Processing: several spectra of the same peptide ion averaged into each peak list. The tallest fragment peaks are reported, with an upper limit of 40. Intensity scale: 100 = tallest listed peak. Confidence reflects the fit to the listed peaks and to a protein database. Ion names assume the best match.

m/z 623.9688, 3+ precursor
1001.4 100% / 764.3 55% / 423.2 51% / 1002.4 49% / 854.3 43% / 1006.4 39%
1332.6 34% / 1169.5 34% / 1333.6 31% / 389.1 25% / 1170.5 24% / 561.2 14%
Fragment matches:
mz,ion
423.2,y3 +FTR
764.3,y6 +GFH
1006.4,y8 +LE
1169.5,y9 +Y
1332.6,y10 +Y
1170.5,y9 iso1
1333.6,y10 iso1
Candidates, best first:
  NTPPQYYLEGFHFTR (90%)
Mods: none
Molecular formula: C88H120N22O24
Theoretical neutral mass: 1868.8846 Da

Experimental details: The sample was taken from Zea mays. Precursors were fragmented using HCD. Low-resolution MS/MS; allow 0.5 m/z on fragment masses.